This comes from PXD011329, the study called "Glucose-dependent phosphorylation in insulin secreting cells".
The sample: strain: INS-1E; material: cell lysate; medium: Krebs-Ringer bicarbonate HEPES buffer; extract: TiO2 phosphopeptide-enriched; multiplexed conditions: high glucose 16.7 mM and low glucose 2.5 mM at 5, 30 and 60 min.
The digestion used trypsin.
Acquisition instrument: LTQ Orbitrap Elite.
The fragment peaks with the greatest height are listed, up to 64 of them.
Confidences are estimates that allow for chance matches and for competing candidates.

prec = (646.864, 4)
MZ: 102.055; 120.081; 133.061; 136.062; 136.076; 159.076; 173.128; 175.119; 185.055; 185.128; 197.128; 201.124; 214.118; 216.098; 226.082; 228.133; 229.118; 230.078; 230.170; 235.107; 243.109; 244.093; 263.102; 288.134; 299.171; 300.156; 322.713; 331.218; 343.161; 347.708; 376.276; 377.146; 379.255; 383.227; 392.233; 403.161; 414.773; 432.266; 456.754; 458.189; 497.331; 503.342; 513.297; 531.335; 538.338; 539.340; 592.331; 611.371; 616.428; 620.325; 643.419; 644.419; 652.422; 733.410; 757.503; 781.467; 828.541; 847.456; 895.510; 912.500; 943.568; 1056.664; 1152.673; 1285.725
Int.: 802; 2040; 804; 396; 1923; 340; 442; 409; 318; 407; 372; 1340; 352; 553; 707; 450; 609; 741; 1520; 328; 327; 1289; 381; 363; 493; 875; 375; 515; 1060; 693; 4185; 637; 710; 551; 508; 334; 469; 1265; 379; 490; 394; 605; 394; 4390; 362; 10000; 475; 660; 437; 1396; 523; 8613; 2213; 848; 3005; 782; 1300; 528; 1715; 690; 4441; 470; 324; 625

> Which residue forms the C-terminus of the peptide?
K (lysine).

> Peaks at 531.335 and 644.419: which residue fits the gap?
Here the gap is 113.084, a match for leucine or isoleucine (L/I) with its residue mass of 113.084.

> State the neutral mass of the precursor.
2583.427 Da. Working: subtract the proton mass 1.00728 from the m/z, then multiply by 4.

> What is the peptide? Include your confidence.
{"(tmt)-TTVLLADINDFGTVNEIYK(tmt)": 0.99}

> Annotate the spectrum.
102.055 immonium E
120.081 immonium F
136.076 immonium Y
159.076 internal GT
173.128 internal TV-CO
185.128 internal LA
201.124 internal TV
214.118 internal VN
216.098 internal NE-CO
226.082 internal NE-H2O
228.133 internal IN
229.118 internal DI
230.078 internal ND
230.170 tag ion
235.107 internal DF-CO
244.093 internal NE
263.102 internal DF
300.156 internal LAD
331.218 b1
343.161 internal DIN
376.276 y1
377.146 internal NDF
432.266 b2
458.189 internal DIND
503.342 a3
531.335 b3
539.340 y2
616.428 a4
644.419 b4
652.422 y3
757.503 b5
781.467 y4
828.541 b6
895.510 y5
943.568 b7
1285.725 b10

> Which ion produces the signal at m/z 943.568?
The annotation at m/z 943.568 is b7, which stands for the first 7 residues (TTVLLAD), charge 1+.

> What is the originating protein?
2-iminobutanoate/2-iminopropanoate deaminase (Rida, P52759), residues 79 to 97; the same sequence is also encoded elsewhere (other genes: 1).

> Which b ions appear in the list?
b1, b2, b3, b4, b5, b6, b7 and b10.

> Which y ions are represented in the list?
y1, y2, y3, y4 and y5.